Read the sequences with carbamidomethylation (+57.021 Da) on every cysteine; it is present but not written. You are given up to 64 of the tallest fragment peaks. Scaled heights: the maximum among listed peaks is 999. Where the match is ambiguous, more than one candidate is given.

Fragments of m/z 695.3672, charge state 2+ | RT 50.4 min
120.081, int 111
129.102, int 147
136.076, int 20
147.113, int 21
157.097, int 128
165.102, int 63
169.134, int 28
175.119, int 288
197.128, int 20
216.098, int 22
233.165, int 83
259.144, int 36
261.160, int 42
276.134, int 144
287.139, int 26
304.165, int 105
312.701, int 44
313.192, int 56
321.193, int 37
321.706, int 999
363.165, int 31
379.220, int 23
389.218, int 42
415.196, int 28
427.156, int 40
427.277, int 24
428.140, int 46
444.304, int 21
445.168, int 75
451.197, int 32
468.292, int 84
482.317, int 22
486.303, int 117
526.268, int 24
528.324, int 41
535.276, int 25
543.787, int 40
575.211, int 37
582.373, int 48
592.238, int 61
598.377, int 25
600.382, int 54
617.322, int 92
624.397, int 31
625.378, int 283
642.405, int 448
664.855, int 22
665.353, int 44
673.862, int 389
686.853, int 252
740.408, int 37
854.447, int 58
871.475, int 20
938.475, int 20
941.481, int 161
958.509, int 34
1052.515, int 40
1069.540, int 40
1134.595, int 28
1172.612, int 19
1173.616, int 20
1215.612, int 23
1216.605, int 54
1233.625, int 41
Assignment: [+43.0058]-LFQSNDPTLRR
Estimated confidence: 99%
Molecular formula: C59H96N20O19 | Theoretical neutral mass: 1388.7161 Da | Mass error: +2.7 ppm | Backbone bonds with an ion: 8 of 10 | Protein's organism: Homo sapiens | Measured neutral mass: 1388.720 Da
Ion assignments: 120.08 (Imm-F), 129.10 (a1), 157.10 (b1), 175.12 (y1), 216.10 (int QS), 276.13 (int FQ), 304.17 (b2), 312.70 (y5-H2O++), 313.19 (y5-NH3++), 321.71 (y5++), 363.17 (int FQS), 379.22 (y6++), 415.20 (b3-NH3), 427.28 (y3-NH3), 444.30 (y3), 445.17 (int QSND), 468.29 (int PTLR), 528.32 (y4-NH3), 535.28 (y9-NH3++), 543.79 (y9++), 617.32 (y10++), 624.40 (y5-H2O), 625.38 (y5-NH3), 642.41 (y5), 686.85 (precursor-NH3++), 740.41 (y6-NH3), 854.45 (y7-NH3), 871.48 (y7), 941.48 (y8-NH3), 958.51 (y8), 1069.54 (y9-NH3), 1215.61 (b10), 1216.61 (y10-NH3), 1233.63 (y10)

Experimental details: The sample was obtained from Homo sapiens. Recorded for this sample: clinical group: histologically normal; time: adult; material: CD4+ T cells; extract: basic reversed-phase peptide fractionation; method: basic reversed-phase fractionation, LTQ Orbitrap Elite; fraction: 11. Digested with trypsin. Tandem mass spectra were obtained by HCD.